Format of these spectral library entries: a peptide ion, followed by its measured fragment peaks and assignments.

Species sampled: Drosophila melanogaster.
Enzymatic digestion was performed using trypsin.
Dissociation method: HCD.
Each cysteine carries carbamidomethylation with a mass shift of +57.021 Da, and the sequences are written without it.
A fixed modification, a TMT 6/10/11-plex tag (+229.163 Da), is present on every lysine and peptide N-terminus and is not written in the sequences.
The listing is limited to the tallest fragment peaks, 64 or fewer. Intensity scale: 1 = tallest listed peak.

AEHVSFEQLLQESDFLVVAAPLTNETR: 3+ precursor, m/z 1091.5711
• 120.081;0.118 imm. F
• 136.076;0.034
• 159.092;0.040
• 175.119;0.118 y1+
• 235.108;0.043 int SF
• 240.099;0.039 int EQ-H2O
• 241.082;0.038
• 242.150;0.071 int QL
• 258.109;0.091 int EQ
• 276.167;0.129 y2+
• 284.159;0.054 b3++
• 333.693;0.054 b4++
• 345.141;0.043 int QES
• 368.204;0.090 b5-H2O++
• 371.193;0.044 int EQL
• 377.209;0.123 b5++
• 405.178;0.040 int FEQ
• 427.741;0.041
• 430.251;0.115 b2+
• 436.746;0.043
• 441.738;0.092 b6-H2O++
• 442.158;0.049
• 450.743;0.057 b6++
• 460.169;0.044 int QESD
• 501.268;0.054
• 515.265;0.349 b7++
• 523.779;0.154
• 539.316;0.047 a3+
• 555.279;0.043 int PLTNE
• 565.297;0.124
• 567.311;0.263 b3+
• 570.289;0.059 b8-H2O++
• 579.295;1.000 b8++
• 620.301;0.045 y5+
• 621.840;0.086
• 635.837;0.537 b9++
• 638.385;0.042 a4+
• 666.379;0.292 b4+
• 671.395;0.035
• 692.378;0.154 b10++
• 700.892;0.040
• 735.402;0.047 b5-H2O+
• 753.413;0.134 b5+
• 756.408;0.091 b11++
• 813.412;0.076 y7-NH3+
• 820.929;0.092 b12++
• 830.438;0.403 y7+
• 872.486;0.043 a6+
• 882.470;0.043 b6-H2O+
• 900.481;0.089 b6+
• 901.476;0.295 y8+
• 912.955;0.046 b14-H2O++
• 921.960;0.133 b14++
• 972.513;0.402 y9+
• 1029.523;0.220 b7+
• 1071.581;0.409 y10+
• 1157.582;0.251 b8+
• 1170.650;0.286 y11+
• 1270.667;0.198 b9+
• 1283.735;0.130 y12+
• 1383.750;0.152 b10+
• 1430.803;0.083 y13+
• 1632.864;0.067 y15+
• 1761.903;0.042 y16+
ID confidence: high

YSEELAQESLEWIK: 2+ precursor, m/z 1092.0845
• 110.072;0.119
• 120.081;0.283
• 136.076;0.309 imm. Y
• 158.093;0.088
• 159.077;0.068
• 159.092;0.164 imm. W
• 169.097;0.079
• 173.150;0.123
• 175.120;0.204
• 197.129;0.123
• 199.072;0.062
• 201.124;0.065 int SL
• 227.861;0.188
• 230.170;1.000 whole tag
• 243.110;0.062
• 244.093;0.070
• 248.182;0.073
• 262.152;0.127
• 315.131;0.092
• 365.240;0.151 a1+
• 376.276;0.585 y1+
• 393.234;0.221 b1+
• 430.251;0.065
• 480.267;0.124 b2+
• 489.360;0.231 y2+
• 501.291;0.059
• 558.310;0.265
• 609.311;0.179 b3+
• 633.297;0.169
• 643.400;0.101
• 671.394;0.353
• 675.441;0.236 y3+
• 710.359;0.188 a4+
• 732.366;0.092
• 738.351;0.437 b4+
• 768.371;0.080
• 772.443;0.113
• 804.483;0.101 y4+
• 823.439;0.091 a5+
• 829.465;0.102
• 851.437;0.275 b5+
• 890.434;0.093
• 912.502;0.084
• 922.476;0.304 b6+
• 930.513;0.096
• 1004.596;0.109 y6+
• 1005.602;0.125 y6+ 13C
• 1050.532;0.199 b7+
• 1074.510;0.098
• 1134.644;0.096
• 1148.586;0.070
• 1179.572;0.104 b8+
• 1180.577;0.107 b8+ 13C
• 1266.609;0.105 b9+
• 1267.608;0.127 b9+ 13C
• 1333.750;0.074
• 1340.606;0.069
• 1362.683;0.098
• 1441.662;0.101
• 1491.258;0.089
• 1509.734;0.157
• 2026.046;0.079
• 2030.052;0.066
• 2239.487;0.078
ID confidence: high

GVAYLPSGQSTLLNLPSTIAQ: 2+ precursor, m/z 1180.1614
• 120.081;0.046
• 136.076;0.034 imm. Y
• 139.087;0.034
• 147.077;0.085 y1+
• 157.098;0.028 int PS-CO
• 167.082;0.066 int PS-H2O
• 171.077;0.030
• 175.119;0.042
• 185.092;0.077 int PS
• 187.144;0.044 int TL-CO
• 200.140;0.036 int LN-CO
• 215.139;0.044 int TL
• 218.114;0.109 y2+
• 224.103;0.039 int PSG-H2O
• 228.135;0.067 int LN
• 230.170;0.095 whole tag
• 242.114;0.037 int PSG
• 250.119;0.110
• 259.141;0.052
• 268.130;0.325 int PST-H2O
• 284.161;0.049
• 286.140;0.150 int PST
• 287.192;0.036 b1+
• 339.166;0.028
• 341.219;0.045 int LLN
• 353.219;0.045
• 358.266;0.055 a2+
• 370.173;0.175 int PSGQ
• 371.230;0.081
• 381.214;0.115
• 386.261;0.094 b2+
• 399.224;0.072 int LPST
• 439.195;0.038
• 442.267;0.039 int TLLN
• 452.251;0.035
• 457.299;0.214 b3+
• 470.263;0.057 int PSTIA
• 522.232;0.061
• 540.243;0.038
• 551.810;0.035
• 586.822;0.030
• 592.368;0.102 a4+
• 616.332;0.086 y6+
• 620.362;0.573 b4+
• 628.341;0.037
• 671.336;0.035
• 693.889;0.031
• 705.452;0.108 a5+
• 733.447;1.000 b5+
• 872.999;0.042
• 917.533;0.081 b7+
• 974.555;0.058 b8+
• 1011.548;0.030
• 1102.613;0.102 b9+
• 1189.648;0.036 b10+
• 1272.683;0.043 b11-H2O+
• 1273.684;0.051 b11-H2O+ 13C
• 1290.695;0.062 b11+
• 1291.692;0.070 b11+ 13C
• 1403.778;0.044 b12+
• 1404.779;0.072 b12+ 13C
• 1517.864;0.033
• 1630.907;0.032 b14+
• 1631.911;0.077
ID confidence: high

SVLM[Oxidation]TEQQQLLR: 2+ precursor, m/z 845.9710
• 110.072;0.684
• 115.087;0.082
• 120.081;0.191
• 136.076;0.178
• 147.113;0.099
• 158.093;0.112 y1-NH3+
• 159.092;0.081
• 167.093;0.080
• 173.150;0.058
• 175.119;0.383 y1+
• 188.160;0.058
• 195.088;0.086
• 226.119;0.166
• 227.855;0.067
• 230.171;0.682 whole tag
• 257.125;0.069
• 266.126;0.066
• 289.207;0.124 a1+
• 317.203;0.250 b1+
• 330.235;0.060
• 343.255;0.085
• 358.230;0.136
• 376.276;0.104
• 388.276;0.278 a2+
• 405.211;0.083
• 416.271;0.226 b2+
• 429.268;0.132
• 430.288;0.065
• 501.361;0.093 a3+
• 529.355;0.155 b3+
• 592.331;0.186
• 612.394;0.060 b4-CH4SO+
• 630.324;0.120
• 663.322;0.112
• 663.369;0.313
• 672.412;0.100
• 713.442;0.073 b5-CH4SO+
• 762.437;0.184
• 778.935;0.060
• 785.468;0.067 y6+
• 813.974;1.000 parent-CH4SO++
• 831.460;0.074
• 842.484;0.150 b6-CH4SO+
• 843.479;0.303
• 849.470;0.113
• 914.507;0.155 y7+
• 950.436;0.101
• 962.553;0.144
• 978.512;0.200
• 990.547;0.211
• 1015.554;0.116 y8+
• 1051.481;0.244
• 1061.588;0.136
• 1091.599;0.077
• 1098.596;0.206 y9-CH4SO+
• 1162.630;0.064
• 1179.544;0.126
• 1211.678;0.186 y10-CH4SO+
• 1310.753;0.109 y11-CH4SO+
• 1373.620;0.060
• 1397.780;0.111
• 1469.818;0.189
• 1471.825;0.192
• 1472.822;0.230
ID confidence: high

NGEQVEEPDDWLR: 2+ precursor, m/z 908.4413
• 106.104;0.319
• 106.454;0.123
• 120.272;0.112
• 120.722;0.210
• 122.972;0.108
• 132.081;0.140
• 138.583;0.193
• 143.787;0.100
• 151.656;0.133
• 158.093;0.222 y1-NH3+
• 159.092;0.522 imm. W
• 160.723;0.148
• 160.727;0.136
• 160.731;0.132
• 162.478;0.111
• 173.150;0.149
• 175.119;0.919 y1+
• 188.160;0.161
• 188.625;0.115
• 205.384;0.104
• 213.087;0.236
• 214.312;0.118
• 229.082;0.105
• 230.171;1.000 whole tag
• 271.176;0.120 y2-NH3+
• 271.628;0.157
• 272.176;0.256
• 274.119;0.157
• 288.202;0.156 y2+
• 292.130;0.115
• 294.513;0.129
• 299.191;0.110
• 328.114;0.351 int PDD
• 340.683;0.111
• 344.213;0.154 b1+
• 354.005;0.131
• 403.928;0.114
• 474.282;0.771 y3+
• 486.199;0.218
• 530.278;0.416 b3+
• 584.676;0.110
• 589.309;0.433 y4+
• 604.646;0.127
• 658.335;0.418 b4+
• 673.548;0.117
• 716.913;0.122
• 751.282;0.112
• 754.506;0.116
• 801.388;0.181 y6+
• 873.976;0.136
• 927.984;0.153
• 1066.826;0.132
• 1135.204;0.125
• 1267.176;0.118
• 1331.291;0.123
• 1376.040;0.125
• 1421.772;0.154
• 1446.250;0.133
• 1772.030;0.154
ID confidence: high